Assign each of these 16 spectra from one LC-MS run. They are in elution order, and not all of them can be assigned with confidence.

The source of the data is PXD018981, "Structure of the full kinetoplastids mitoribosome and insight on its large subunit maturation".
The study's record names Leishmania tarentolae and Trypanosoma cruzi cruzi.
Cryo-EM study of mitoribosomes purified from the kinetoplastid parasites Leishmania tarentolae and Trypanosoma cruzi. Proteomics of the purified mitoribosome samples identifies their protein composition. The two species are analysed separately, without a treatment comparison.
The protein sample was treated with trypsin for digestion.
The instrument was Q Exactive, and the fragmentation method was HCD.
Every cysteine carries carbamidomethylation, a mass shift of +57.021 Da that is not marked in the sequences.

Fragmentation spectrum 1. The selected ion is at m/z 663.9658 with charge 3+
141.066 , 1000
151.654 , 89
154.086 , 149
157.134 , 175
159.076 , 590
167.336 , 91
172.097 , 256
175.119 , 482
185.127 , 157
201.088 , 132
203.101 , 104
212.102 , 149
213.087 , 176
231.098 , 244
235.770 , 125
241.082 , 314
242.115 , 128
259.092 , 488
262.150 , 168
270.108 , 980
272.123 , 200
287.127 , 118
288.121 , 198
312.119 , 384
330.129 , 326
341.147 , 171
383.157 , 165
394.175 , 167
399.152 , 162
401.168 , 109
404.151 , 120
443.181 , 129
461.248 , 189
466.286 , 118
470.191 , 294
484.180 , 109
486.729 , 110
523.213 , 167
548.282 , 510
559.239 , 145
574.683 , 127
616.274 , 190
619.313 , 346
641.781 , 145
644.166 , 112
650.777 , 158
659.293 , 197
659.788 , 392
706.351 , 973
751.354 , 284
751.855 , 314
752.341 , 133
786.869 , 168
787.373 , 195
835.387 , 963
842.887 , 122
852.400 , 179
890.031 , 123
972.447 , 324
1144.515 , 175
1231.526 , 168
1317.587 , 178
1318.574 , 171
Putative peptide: GTEEAALSSGN[Deamidated]HESASAQSR
Confidence: fairly confident
Modifications: deamidation on N11
Share of listed intensity explained: 75%
Residues the ladder does not order: G1-T2, G10-N11, A17-Q18
Annotation:
- y1, 175.12
- y2, 262.15
- y4, 461.25
- y5, 548.28
- y6, 619.31
- y7, 706.35
- y8, 835.39
- y9, 972.45
- y9 2+, 486.73
- y11, 1144.52
- y12, 1231.53
- y12 2+, 616.27
- y13, 1318.57
- y13 2+, 659.79
- y15 2+, 751.86
- y16 2+, 787.37
- b2, 159.08
- b3, 288.12
- b6, 559.24
- y13-H2O 2+, 650.78
- y17-H2O 2+, 842.89
- b2-H2O, 141.07
- b3-H2O, 270.11
- b4-H2O, 399.15
- b5-H2O, 470.19
- internal-AL-CO, 157.13
- internal-AL, 185.13
- internal-EA, 201.09
- internal-TE-H2O, 213.09
- internal-TE, 231.10
- internal-EE-H2O, 241.08
- internal-EE, 259.09
- internal-EAA, 272.12
- internal-EEA-H2O, 312.12
- internal-EEA, 330.13
- internal-EEAA, 401.17

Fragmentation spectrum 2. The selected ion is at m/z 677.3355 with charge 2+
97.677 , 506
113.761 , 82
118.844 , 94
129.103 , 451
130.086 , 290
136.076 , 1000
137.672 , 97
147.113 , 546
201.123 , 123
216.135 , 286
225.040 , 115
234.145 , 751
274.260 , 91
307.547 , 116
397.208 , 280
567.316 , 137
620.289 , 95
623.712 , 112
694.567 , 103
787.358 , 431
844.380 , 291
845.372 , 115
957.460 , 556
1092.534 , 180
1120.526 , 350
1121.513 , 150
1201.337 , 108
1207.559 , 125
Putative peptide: EVDRATN[Deamidated]GLYSK
Confidence: fairly confident
Modifications: deamidation on N7
Share of listed intensity explained: 76%
Residues the ladder does not order: E1-N7
Annotation:
- y1, 147.11
- y2, 234.15
- y3, 397.21
- y5, 567.32
- b7, 787.36
- b8, 844.38
- b9, 957.46
- b10, 1120.53
- b11, 1207.56
- y1-H2O, 129.10
- y1-NH3, 130.09
- y2-H2O, 216.14
- a2, 201.12
- a10, 1092.53
- imm Y, 136.08

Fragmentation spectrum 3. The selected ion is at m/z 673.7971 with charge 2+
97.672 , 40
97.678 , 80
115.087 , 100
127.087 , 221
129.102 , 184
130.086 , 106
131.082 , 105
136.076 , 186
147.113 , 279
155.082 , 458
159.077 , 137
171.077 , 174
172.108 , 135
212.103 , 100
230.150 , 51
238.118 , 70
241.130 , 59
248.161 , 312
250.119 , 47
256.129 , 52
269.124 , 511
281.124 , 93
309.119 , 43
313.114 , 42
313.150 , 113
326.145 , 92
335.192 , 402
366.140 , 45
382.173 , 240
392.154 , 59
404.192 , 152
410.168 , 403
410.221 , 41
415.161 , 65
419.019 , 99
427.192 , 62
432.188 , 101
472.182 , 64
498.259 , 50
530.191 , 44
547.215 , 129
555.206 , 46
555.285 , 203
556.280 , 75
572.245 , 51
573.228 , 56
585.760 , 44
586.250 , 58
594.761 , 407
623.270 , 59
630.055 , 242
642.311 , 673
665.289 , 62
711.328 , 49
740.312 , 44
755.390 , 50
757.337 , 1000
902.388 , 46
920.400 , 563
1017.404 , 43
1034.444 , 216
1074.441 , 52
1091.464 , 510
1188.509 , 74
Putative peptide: TGPGNYN[Deamidated]SGYSTK
Confidence: confident
Modifications: deamidation on N7
Share of listed intensity explained: 78%
Residues the ladder does not order: S8-G9
Annotation:
- y1, 147.11
- y2, 248.16
- y3, 335.19
- y4, 498.26
- y6, 642.31
- y7, 757.34
- y8, 920.40
- y9, 1034.44
- y10, 1091.46
- y11, 1188.51
- y11 2+, 594.76
- y12 2+, 623.27
- b2, 159.08
- b3, 256.13
- b4, 313.15
- b5, 427.19
- y1-H2O, 129.10
- y1-NH3, 130.09
- y2-H2O, 230.15
- y7-NH3, 740.31
- y8-H2O, 902.39
- y10-NH3, 1074.44
- y11-H2O 2+, 585.76
- y11-NH3 2+, 586.25
- b3-H2O, 238.12
- b5-NH3, 410.17
- b6-H2O, 572.25
- b6-NH3, 573.23
- a2, 131.08
- precursor-NH3 2+, 665.29
- internal-GP-CO, 127.09
- internal-GP, 155.08
- internal-GPG, 212.10
- internal-PGN, 269.12
- internal-GPGN, 326.15
- internal-PGNY, 432.19
- internal-PGNYN[Deamidated], 547.22
- imm Y, 136.08

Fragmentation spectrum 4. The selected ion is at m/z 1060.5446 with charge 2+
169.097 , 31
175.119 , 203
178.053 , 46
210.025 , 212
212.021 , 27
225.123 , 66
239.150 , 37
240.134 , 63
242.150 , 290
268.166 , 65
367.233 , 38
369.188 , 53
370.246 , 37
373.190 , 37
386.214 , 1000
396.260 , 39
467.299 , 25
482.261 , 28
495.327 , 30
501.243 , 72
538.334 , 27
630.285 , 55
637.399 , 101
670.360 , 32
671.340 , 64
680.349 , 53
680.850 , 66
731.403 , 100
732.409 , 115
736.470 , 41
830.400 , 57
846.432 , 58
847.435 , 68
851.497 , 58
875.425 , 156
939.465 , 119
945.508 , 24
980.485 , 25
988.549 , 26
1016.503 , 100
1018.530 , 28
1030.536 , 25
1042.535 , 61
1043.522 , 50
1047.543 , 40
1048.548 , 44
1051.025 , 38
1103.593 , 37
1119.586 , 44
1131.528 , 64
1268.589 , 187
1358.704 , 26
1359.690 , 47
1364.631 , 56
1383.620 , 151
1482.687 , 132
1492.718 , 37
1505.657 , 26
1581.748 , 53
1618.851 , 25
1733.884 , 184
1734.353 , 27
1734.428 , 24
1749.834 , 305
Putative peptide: LQKPAVVDHDSVTVEDPNR picked at isotope +1
Confidence: confident
Modifications: none
Share of listed intensity explained: 71%
Residues the ladder does not order: L1-Q2, S11-V12, T13-V14, P17-N18
Annotation:
- y1, 175.12
- y3, 386.21
- y4, 501.24
- y5, 630.29
- y7, 830.40
- y9, 1016.50
- y10, 1131.53
- y11, 1268.59
- y12, 1383.62
- y13, 1482.69
- y14, 1581.75
- y16, 1749.83
- y16 2+, 875.43
- y17 2+, 939.47
- b2, 242.15
- b3, 370.25
- b4, 467.30
- b5, 538.33
- b6, 637.40
- b7, 736.47
- b8, 851.50
- b9, 988.55
- b10, 1103.59
- b15, 1618.85
- b16, 1733.88
- y3-NH3, 369.19
- b2-NH3, 225.12
- precursor-H2O 2+, 1051.03
- internal-PA, 169.10
- internal-PAV, 268.17
- internal-PAVV, 367.23
- internal-KPAV, 396.26
- internal-PAVVD, 482.26

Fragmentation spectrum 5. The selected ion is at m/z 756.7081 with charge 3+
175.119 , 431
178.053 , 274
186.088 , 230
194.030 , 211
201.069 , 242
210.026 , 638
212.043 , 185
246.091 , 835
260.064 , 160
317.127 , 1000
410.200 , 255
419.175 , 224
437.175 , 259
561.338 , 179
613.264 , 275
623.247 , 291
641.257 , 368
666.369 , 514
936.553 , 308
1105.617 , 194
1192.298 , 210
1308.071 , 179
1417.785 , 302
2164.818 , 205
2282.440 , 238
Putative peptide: MNAFTGMPPQSPTQIPHKER picked at isotope +1
Confidence: fairly confident
Modifications: none
Share of listed intensity explained: 39%
Residues the ladder does not order: M1-N2, F4-S11, P12-I15, P16-E19
Annotation:
- y1, 175.12
- y5, 666.37
- y9, 1105.62
- b2, 246.09
- b3, 317.13
- internal-PPQS, 410.20

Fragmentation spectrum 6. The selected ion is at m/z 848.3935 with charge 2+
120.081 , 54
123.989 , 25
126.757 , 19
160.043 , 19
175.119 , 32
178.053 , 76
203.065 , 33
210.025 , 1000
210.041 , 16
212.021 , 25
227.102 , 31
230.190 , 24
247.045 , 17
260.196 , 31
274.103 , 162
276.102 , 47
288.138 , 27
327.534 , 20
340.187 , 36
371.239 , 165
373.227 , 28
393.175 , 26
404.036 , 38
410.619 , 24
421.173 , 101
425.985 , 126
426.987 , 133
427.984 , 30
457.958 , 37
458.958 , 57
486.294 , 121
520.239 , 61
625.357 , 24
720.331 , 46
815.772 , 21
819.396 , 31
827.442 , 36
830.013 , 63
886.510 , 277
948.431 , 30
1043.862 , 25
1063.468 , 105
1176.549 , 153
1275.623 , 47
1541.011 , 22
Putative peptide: SDAFVIDEVCKRPC
Confidence: confident
Modifications: only the fixed ones
Share of listed intensity explained: 25%
Residues the ladder does not order: S1-D2, C10-R12, P13-C14
Annotation:
- y2, 276.10
- y5, 720.33
- y6, 819.40
- y7, 948.43
- y8, 1063.47
- y9, 1176.55
- y10, 1275.62
- b2, 203.07
- b3, 274.10
- b4, 421.17
- b5, 520.24
- a4, 393.18
- imm F, 120.08

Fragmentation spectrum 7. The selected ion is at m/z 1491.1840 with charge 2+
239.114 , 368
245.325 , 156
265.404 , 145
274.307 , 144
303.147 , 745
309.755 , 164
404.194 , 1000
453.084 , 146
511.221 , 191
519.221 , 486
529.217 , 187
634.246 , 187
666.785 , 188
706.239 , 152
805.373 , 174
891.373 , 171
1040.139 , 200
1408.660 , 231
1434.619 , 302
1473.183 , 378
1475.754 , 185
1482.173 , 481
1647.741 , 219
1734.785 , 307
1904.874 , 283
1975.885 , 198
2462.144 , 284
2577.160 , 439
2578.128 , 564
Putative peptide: SESATAAASQTAGISGRPSSAGGSSGLDDTHF picked at isotope +1
Confidence: fairly confident
Modifications: none
Share of listed intensity explained: 65%
Residues the ladder does not order: S1-T11, G13-I14, G16-R17, P18-S24, S25-L27, H31-F32
Annotation:
- y2, 303.15
- y3, 404.19
- y4, 519.22
- y5, 634.25
- y8, 891.37
- y15, 1434.62
- y17, 1647.74
- y18, 1734.79
- y20, 1904.87
- y21, 1975.89
- b28, 2462.14
- b29, 2577.16
- b6-H2O, 529.22
- precursor-NH3 2+, 1482.17
- internal-TH, 239.11

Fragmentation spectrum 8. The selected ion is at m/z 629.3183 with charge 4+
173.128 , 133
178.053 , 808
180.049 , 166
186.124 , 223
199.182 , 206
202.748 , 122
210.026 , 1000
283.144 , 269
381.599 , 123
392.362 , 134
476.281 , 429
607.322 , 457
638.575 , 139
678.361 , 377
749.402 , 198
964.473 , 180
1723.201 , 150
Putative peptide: FYQHRPSLASVDTFNAAMSGKGK picked at isotope +2
Confidence: tentative
Annotation:
- y5, 476.28
- y6, 607.32
- y7, 678.36
- y8, 749.40
- y2-H2O, 186.12
- a2, 283.14

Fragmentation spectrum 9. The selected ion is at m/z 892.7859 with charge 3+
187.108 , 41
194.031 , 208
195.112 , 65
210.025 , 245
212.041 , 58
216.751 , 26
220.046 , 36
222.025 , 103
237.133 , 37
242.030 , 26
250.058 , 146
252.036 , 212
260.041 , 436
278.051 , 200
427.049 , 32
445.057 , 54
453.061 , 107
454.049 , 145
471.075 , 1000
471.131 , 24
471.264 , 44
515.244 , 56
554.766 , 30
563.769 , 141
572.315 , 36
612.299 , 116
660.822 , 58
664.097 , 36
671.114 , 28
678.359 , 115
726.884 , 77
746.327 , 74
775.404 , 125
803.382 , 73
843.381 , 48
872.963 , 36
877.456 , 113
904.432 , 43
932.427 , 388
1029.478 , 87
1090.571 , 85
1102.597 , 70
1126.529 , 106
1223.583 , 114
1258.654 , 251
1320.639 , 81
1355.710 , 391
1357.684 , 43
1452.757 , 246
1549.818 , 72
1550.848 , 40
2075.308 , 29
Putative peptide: SVGSCRGVEPPPPPPAGGVSAFTPAQR picked at isotope +1
Confidence: fairly confident
Modifications: only the fixed ones
Share of listed intensity explained: 46%
Residues the ladder does not order: S1-V2, G3-V8, P15-A16, G17-V19, S20-F22, P24-R27
Annotation:
- y4, 471.26
- y5, 572.32
- y8, 877.46
- y11, 1090.57
- y13, 1258.65
- y14, 1355.71
- y14 2+, 678.36
- y15, 1452.76
- y15 2+, 726.88
- y16, 1549.82
- y16 2+, 775.40
- b2, 187.11
- b8, 803.38
- b9, 932.43
- b10, 1029.48
- b10 2+, 515.24
- b11, 1126.53
- b11 2+, 563.77
- b12, 1223.58
- b12 2+, 612.30
- b13, 1320.64
- b13 2+, 660.82
- b11-H2O 2+, 554.77
- a9, 904.43
- internal-PP, 195.11

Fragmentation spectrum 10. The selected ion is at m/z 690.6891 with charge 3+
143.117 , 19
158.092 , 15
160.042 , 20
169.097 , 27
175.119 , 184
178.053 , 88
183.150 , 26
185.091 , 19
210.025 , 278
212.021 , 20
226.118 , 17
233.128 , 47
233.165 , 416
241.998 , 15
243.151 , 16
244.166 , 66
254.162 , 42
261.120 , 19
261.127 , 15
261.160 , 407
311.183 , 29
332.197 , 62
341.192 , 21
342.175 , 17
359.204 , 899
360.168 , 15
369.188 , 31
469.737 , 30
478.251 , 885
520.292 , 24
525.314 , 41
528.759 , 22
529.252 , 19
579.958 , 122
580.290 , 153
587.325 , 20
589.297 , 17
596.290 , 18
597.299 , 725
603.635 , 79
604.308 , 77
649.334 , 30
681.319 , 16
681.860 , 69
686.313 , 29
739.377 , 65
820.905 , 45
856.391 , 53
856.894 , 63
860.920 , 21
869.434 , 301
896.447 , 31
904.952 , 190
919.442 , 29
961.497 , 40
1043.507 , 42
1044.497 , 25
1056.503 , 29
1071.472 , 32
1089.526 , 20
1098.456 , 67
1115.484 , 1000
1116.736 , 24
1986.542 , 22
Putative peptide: FLAPYDKNLSRDEIMTR picked at isotope +1
Confidence: confident
Modifications: none
Share of listed intensity explained: 31%
Residues the ladder does not order: K7-D12, I14-T16
Annotation:
- y1, 175.12
- y4, 520.29
- y5, 649.33
- y11 2+, 681.86
- y12 2+, 739.38
- y13 2+, 820.91
- y14 2+, 869.43
- y14 3+, 579.96
- y15 2+, 904.95
- y15 3+, 603.64
- y16 2+, 961.50
- b2, 261.16
- b3, 332.20
- y1-NH3, 158.09
- y14-NH3 2+, 860.92
- y15-NH3 2+, 896.45
- b2-H2O, 243.15
- a2, 233.17
- y14 3+ iso1, 580.29

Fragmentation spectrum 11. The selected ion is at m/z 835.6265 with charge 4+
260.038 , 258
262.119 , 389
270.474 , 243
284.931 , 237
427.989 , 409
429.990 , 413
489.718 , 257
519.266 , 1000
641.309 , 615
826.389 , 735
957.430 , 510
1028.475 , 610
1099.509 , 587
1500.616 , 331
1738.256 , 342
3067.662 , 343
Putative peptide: GRGCPVCEDRELSASMAFNTAAMNAGNAHSR picked at isotope +2
Confidence: tentative
Annotation:
- y6, 641.31
- y8, 826.39
- y9, 957.43
- y10, 1028.48
- y11, 1099.51
- internal-FN, 262.12

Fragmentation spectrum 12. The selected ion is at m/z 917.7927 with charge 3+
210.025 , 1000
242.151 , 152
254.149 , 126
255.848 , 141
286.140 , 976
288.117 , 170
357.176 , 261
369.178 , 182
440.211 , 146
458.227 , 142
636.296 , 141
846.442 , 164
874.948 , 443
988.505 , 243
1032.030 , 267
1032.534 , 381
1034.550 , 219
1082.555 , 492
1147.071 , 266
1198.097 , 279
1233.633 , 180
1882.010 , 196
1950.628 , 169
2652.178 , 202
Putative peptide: ADVATETSNLGATTAVVDRSPFSGIDR picked at isotope +1
Confidence: fairly confident
Modifications: none
Share of listed intensity explained: 60%
Residues the ladder does not order: A1-V3, N9-L10, A12-D18, R19-R27
Annotation:
- y9, 1034.55
- y16 2+, 846.44
- y17 2+, 874.95
- y19 2+, 988.51
- y20 2+, 1032.03
- y21 2+, 1082.56
- y22 2+, 1147.07
- b3, 286.14
- b4, 357.18
- b5, 458.23
- b5-H2O, 440.21
- internal-LGA, 242.15
- y20 2+ iso1, 1032.53

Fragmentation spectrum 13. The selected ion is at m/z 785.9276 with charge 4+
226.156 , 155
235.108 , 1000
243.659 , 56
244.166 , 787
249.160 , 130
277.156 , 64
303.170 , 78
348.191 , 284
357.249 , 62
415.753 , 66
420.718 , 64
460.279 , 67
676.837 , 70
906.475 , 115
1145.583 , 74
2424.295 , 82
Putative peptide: YAIYATEEAYKLLGLPVVNHSIHAEIPK picked at isotope +1
Confidence: tentative
Annotation:
- y2, 244.17
- y3, 357.25
- b2, 235.11
- b3, 348.19
- y2-H2O, 226.16
- internal-IY-CO, 249.16
- internal-IY, 277.16

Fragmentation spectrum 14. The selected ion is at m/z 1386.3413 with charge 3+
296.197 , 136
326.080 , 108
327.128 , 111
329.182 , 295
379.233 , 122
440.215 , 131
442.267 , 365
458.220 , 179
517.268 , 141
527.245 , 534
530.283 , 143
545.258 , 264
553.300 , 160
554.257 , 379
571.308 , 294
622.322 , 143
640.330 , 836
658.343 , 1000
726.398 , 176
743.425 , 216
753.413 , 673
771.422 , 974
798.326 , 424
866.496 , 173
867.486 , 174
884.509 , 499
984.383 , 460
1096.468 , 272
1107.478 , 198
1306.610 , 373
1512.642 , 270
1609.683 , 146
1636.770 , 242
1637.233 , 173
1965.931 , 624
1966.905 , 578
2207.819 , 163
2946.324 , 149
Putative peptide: ISLESGALLPIPAPEETVEAGDPLKDTAIQDADEDTYDR picked at isotope +2
Confidence: tentative
Also possible: ISLESGALLPIPAPEETVEAGDPLKDTAIQ[Deamidated]DADEDTYDR picked at isotope +1 (doubtful)
Deamidation and a 13C precursor both add about 1 Da.
Annotation for the leading candidate:
- y4, 554.26
- y6, 798.33
- y8, 984.38
- y13, 1512.64
- b5, 530.28
- b7, 658.34
- b8, 771.42
- b9, 884.51
- y27-H2O, 2946.32
- b3-H2O, 296.20
- b7-H2O, 640.33
- b8-H2O, 753.41
- b9-H2O, 866.50
- a8, 743.43
- internal-SGAL, 329.18
- internal-PIPA, 379.23

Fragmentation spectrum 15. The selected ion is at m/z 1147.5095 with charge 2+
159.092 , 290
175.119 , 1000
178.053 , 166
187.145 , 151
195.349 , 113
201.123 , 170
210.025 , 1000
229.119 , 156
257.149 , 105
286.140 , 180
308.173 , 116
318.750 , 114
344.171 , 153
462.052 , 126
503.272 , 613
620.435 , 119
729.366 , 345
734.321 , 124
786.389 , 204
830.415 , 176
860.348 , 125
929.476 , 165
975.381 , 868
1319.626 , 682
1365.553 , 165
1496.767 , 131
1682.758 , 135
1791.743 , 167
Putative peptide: DIGFYNAGDNFEVTPEAAWR + a sodium ion in place of a proton (+21.982 Da) (site open)
Confidence: tentative
Annotation:
- y1, 175.12
- y4, 503.27
- y6, 729.37
- y7, 830.42
- y8, 929.48
- y11, 1319.63
- b2, 229.12
- b3, 286.14
- b9, 975.38
- b16, 1791.74
- y2-NH3, 344.17
- a2, 201.12
- imm W, 159.09

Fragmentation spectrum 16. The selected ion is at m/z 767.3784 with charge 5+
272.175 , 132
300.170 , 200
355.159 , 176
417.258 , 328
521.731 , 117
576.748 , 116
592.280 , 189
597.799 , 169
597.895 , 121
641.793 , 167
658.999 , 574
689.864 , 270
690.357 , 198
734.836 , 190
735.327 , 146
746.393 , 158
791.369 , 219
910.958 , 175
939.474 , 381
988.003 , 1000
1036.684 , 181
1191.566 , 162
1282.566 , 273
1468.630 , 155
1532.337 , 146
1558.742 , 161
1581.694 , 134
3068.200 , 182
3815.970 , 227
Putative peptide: TGIQDLGHNWCWLYLPGAEELAIDREVYDNKR picked at isotope +1
Confidence: fairly confident
Modifications: only the fixed ones
Share of listed intensity explained: 66%
Residues the ladder does not order: T1-C11, Y14-L15, A18-E20, A22-I23, D24-D29, N30-R32
Annotation:
- y3, 417.26
- y9 2+, 597.80
- y11 2+, 689.86
- y12 2+, 746.39
- y15 2+, 910.96
- y16 2+, 939.47
- y17 2+, 988.00
- y17 3+, 659.00
- b11, 1282.57
- b11 2+, 641.79
- b12, 1468.63
- b12 2+, 734.84
- b13 2+, 791.37
- internal-WL-CO, 272.18
- internal-WL, 300.17